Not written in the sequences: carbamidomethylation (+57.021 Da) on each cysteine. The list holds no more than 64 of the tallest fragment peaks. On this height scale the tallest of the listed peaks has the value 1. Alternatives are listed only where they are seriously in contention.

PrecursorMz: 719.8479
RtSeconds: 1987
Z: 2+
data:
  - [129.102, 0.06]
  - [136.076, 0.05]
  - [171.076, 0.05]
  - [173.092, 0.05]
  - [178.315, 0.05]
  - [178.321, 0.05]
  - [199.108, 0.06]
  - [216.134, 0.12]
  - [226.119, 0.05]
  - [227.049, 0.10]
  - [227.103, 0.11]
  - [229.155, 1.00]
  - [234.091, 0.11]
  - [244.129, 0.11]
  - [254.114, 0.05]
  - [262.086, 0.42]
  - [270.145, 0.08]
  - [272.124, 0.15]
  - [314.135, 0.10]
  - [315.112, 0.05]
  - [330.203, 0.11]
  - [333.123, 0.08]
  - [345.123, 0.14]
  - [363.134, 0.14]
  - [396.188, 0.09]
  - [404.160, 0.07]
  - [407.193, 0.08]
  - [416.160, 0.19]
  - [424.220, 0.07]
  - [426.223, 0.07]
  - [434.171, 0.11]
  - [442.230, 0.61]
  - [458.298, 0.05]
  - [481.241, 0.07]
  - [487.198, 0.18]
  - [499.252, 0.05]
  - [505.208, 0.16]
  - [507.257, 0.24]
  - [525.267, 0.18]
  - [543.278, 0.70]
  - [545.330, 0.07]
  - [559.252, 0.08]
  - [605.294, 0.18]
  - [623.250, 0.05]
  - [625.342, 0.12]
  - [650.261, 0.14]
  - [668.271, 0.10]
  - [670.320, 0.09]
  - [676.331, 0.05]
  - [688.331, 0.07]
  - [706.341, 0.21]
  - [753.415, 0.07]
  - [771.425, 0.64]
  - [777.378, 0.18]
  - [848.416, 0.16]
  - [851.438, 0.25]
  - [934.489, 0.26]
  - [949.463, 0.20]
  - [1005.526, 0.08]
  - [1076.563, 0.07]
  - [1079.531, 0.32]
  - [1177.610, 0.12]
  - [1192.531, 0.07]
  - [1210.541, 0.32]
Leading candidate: TCTAAYPESKTPL 0.99
Chemical formula: C62H99N15O22S; Calculated mass: 1437.6810 Da; Error: +0.2 ppm; Explained intensity: 67%; Taxon: Homo sapiens; Precursor neutral mass: 1437.681 Da
Ion assignments: 229.16 = y2, 543.28 = int PESKT, 771.43 = y7, 442.23 = int PESK, 262.09 = b2, 1210.54 = b11, 934.49 = y8, 416.16 = b4-H2O, 487.20 = b5-H2O, 505.21 = b5, 345.12 = b3-H2O, 650.26 = b6-H2O, 363.13 = b3, 216.13 = int SK, 1177.61 = y11, 234.09 = a2, 227.10 = int PE, 244.13 = int TAA, 330.20 = y3, 434.17 = b4, 668.27 = b6, 314.14 = int PES, 333.12 = int CTA, 407.19 = int TAAY, 1005.53 = y9, 753.42 = y7-H2O, 545.33 = y5, 1192.53 = b11-H2O, 1076.56 = y10, 404.16 = int CTAA, 199.11 = int TP, 173.09 = int TA, 136.08 = imm(Y), 226.12 = int TAA-H2O, 458.30 = y4, 315.11 = int CTA-H2O

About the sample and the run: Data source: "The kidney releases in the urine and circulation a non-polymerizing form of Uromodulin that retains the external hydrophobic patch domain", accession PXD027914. The sample is from Homo sapiens. Experimental condition: method: Orbitrap Fusion Lumos, chymotrypsin digest, EThcD. Peptides were generated by digestion with chymotrypsin. Fragmentation mode: HCD.